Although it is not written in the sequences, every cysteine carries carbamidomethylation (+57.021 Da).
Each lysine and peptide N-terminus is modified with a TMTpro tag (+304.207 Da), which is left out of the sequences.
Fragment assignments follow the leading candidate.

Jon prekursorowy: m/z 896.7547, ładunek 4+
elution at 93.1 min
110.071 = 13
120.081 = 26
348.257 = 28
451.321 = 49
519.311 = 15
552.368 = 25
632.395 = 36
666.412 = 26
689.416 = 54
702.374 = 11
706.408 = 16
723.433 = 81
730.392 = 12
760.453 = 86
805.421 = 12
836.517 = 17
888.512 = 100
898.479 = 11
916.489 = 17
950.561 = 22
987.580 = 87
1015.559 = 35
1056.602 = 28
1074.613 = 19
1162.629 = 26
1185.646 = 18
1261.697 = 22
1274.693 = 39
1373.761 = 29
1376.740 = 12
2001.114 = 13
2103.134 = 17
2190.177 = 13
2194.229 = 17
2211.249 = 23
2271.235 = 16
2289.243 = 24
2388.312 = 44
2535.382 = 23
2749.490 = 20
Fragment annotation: y1 451.321, y2 552.368, y3 666.412, y4 723.433, y5 836.517, y6 950.561, y16 2001.114, y18 2211.249, b2 519.311, b3 632.395, b4 689.416, b5 760.453, b6 888.512, b7 987.580, b8 1074.613, b10 1274.693, b11 1373.761, b18 2103.134, b19 2190.177, b20 2289.243, b21 2388.312, b22 2535.382, y4-NH3 706.408, y18-NH3 2194.229, b8-H2O 1056.602, b9-H2O 1185.646, b20-H2O 2271.235, H immonium 110.071, F immonium 120.081
Interpretation: DVLGAQVSEAVPLPEHGVSVVFVNLGNTK [near certain, 99%]
Mods: only the fixed ones
Formula: C149[13C]14H265N37[15N]4O48
Theoretical neutral mass: 3582.9907 Da
Error: -0.3 ppm
Intensity explained: 83%
Cleavages seen: 21 of 28
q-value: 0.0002
From protein: Methylmalonyl CoA epimerase (Mcee, A0A8I6AMQ5)
Order taken from the database: D1-V2, E9-A10, P12-L13, P14-V18

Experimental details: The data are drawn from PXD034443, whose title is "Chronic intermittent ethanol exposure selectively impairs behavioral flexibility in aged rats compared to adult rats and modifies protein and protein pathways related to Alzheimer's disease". Biological source: Rattus norvegicus. Recorded for this sample: material: hippocampus; time: aged (70 weeks old at start); tmt mix: ethanol gavage and water gavage rats; fraction: 7. The peptides come from proteins digested with trypsin. The mass spectrometer used for acquisition was Q Exactive HF.